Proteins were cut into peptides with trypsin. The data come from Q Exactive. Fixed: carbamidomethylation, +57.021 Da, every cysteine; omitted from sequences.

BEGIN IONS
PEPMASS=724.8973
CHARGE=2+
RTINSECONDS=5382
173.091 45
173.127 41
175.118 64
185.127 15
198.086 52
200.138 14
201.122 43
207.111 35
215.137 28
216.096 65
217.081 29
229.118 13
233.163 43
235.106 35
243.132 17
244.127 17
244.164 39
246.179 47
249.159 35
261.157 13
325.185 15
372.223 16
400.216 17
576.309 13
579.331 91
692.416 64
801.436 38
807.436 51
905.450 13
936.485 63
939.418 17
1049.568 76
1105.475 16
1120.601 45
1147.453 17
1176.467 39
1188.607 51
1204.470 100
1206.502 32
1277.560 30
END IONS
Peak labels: {"175.118": "y1", "579.331": "y5", "692.416": "y6", "807.436": "y7", "936.485": "y8", "1049.568": "y9", "1120.601": "y10", "216.096": "b3", "400.216": "b5", "198.086": "b3-H2O", "372.223": "a5"}
Candidates, best first: {"GSALALEDIPGHIR": "secure"}
Modified residues: none; Chemical formula: C63H105N19O20; Calculated mass: 1447.7783 Da; Precursor error: +1.2 ppm; Explained intensity: 40%; Backbone bonds with an ion: 8 of 13; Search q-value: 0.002; Measured neutral mass: 1447.780 Da; Order taken from the database: G1-A3, P10-I13